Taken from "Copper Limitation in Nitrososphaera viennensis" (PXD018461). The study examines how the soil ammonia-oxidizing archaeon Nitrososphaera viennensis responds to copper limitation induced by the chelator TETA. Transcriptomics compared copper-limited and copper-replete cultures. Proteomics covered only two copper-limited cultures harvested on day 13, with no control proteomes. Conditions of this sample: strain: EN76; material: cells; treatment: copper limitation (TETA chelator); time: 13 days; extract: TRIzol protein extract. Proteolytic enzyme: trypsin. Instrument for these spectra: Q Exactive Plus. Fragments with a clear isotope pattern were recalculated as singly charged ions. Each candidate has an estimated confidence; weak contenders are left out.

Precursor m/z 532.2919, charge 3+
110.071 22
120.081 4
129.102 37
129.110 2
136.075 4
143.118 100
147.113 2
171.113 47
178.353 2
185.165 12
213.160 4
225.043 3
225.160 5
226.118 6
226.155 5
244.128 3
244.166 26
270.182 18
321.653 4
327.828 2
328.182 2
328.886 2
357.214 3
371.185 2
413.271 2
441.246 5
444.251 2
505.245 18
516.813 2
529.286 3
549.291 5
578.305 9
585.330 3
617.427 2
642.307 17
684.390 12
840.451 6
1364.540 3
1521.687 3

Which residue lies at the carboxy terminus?
K, lysine.

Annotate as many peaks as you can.
y1 147.113, y2 244.166, y5 505.245, y6 642.307, y6^2 321.653, y7^2 371.185, y8 840.451, y10^2 549.291, b2 171.113, b3 270.182, y1-H2O 129.102, y2-H2O 226.155, y5-CH4SO 441.246, y6-CH4SO 578.305, a2 143.118, int. IV-CO 185.165, int. IV 213.160, int. DK 244.128, int. LDK 357.214, imm. H 110.071

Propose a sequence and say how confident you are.
GIVLDKEVVHGGM(+15.99)PK (prob. 99%)

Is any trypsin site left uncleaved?
Total missed: 1 (after K6).

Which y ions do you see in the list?
y1, y2, y5, y6, y7, y8 and y10.